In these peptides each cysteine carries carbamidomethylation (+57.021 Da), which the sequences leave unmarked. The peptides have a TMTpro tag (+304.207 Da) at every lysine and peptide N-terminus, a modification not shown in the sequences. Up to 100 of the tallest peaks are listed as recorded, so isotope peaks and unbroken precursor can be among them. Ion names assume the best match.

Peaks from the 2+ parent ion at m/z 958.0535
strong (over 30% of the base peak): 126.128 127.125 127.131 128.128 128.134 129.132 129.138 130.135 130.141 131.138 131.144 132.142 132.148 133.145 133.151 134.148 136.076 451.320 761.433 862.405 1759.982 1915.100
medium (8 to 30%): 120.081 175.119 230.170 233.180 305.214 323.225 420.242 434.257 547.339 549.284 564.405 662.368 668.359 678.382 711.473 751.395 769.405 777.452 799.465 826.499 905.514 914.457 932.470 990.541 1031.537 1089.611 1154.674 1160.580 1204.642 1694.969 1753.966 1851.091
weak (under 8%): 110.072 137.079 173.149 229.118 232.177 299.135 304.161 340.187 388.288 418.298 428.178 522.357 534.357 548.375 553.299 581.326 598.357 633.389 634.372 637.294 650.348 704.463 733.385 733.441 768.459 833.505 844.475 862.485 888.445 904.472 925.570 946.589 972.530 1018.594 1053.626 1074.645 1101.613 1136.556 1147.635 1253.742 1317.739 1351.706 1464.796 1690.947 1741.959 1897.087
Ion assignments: 451.320 -> y1; 564.405 -> y2; 711.473 -> y3; 826.499 -> y4; 925.570 -> y5; 1053.626 -> y6; 1154.674 -> y7; 1253.742 -> y8; 420.242 -> b1; 549.284 -> b2; 662.368 -> b3; 761.433 -> b4; 862.485 -> b5; 990.541 -> b6; 1089.611 -> b7; 1204.642 -> b8; 1351.706 -> b9; 1464.796 -> b10; 844.475 -> b5-H2O; 972.530 -> b6-H2O; 634.372 -> a3; 733.441 -> a4; 1915.100 -> prec; 120.081 -> F immonium; 305.214 -> intact tag; 126.128 -> tag reporter; 127.125 -> tag reporter; 127.131 -> tag reporter; 128.128 -> tag reporter; 128.134 -> tag reporter; 129.132 -> tag reporter; 129.138 -> tag reporter; 130.135 -> tag reporter; 130.141 -> tag reporter; 131.138 -> tag reporter; 131.144 -> tag reporter; 132.142 -> tag reporter; 132.148 -> tag reporter; 133.145 -> tag reporter; 133.151 -> tag reporter; 134.148 -> tag reporter
Suggested sequence: DEIVTQVDFLK (confidence 0.99)
Modified residues: only the fixed ones | Precursor error: -1.8 ppm | Intensity explained: 73% | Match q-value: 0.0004 | Protein match: Integrin beta (ITGB5, A0A9F2QXA7) | Location: 668-678 | Measured neutral mass: 1914.092 Da

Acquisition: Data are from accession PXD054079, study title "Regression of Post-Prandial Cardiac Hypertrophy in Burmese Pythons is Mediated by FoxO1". The sample was taken from Python bivittatus. Conditions of this sample: material: heart ventricle tissue; mixed: pooled feeding timepoints (TMT multiplex). Cleaved with trypsin. Mass spectrometer used: Q Exactive HF-X. Peaks come from MaxQuant's processed lists, in which most multiply charged fragments are given as 1+.